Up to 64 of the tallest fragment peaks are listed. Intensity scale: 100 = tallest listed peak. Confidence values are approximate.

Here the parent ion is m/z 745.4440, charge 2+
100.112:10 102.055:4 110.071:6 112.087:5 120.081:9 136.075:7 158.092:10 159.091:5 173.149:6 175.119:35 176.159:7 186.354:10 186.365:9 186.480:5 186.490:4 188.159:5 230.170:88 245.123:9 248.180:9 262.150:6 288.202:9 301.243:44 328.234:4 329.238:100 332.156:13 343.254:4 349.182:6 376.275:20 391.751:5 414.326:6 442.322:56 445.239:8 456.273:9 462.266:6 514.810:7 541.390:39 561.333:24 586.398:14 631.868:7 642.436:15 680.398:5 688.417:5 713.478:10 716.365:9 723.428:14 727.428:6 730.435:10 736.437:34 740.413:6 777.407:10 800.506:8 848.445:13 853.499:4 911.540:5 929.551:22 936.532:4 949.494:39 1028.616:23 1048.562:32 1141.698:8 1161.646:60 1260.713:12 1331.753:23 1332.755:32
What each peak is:
175.119  y1+
262.150  y2+
349.182  y3+
462.266  y4+
561.333  y5+
777.407  y7+
848.445  y8+
949.494  y9+
1048.562  y10+
1161.646  y11+
329.238  b1+
442.322  b2+
541.390  b3+
642.436  b4+
713.478  b5+
800.506  b6+
929.551  b7+
1028.616  b8+
1141.698  b9+
158.092  y1-NH3+
245.123  y2-NH3+
332.156  y3-NH3+
445.239  y4-NH3+
911.540  b7-H2O+
301.243  a1+
414.326  a2+
736.437  precursor-H2O++
102.055  E immonium
112.087  R-NH3 immonium
230.170  intact tag
Best hit: [TMT6plex]-VLVTASEVLSSR
Assignment confidence: 99%
Modified residues: a TMT 6/10/11-plex tag on the N-terminus
Share of listed intensity explained: 71%
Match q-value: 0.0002
Organism: Oceanidesulfovibrio marinus
Observed mass: 1488.873 Da

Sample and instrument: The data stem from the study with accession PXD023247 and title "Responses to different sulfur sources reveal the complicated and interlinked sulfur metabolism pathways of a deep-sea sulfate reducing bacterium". The sample derives from Oceanidesulfovibrio marinus. The sample: run type: fraction series; strain: CS1; material: cells. Digestion protease: trypsin. Acquisition details: instrument Q Exactive Plus, fragmentation HCD.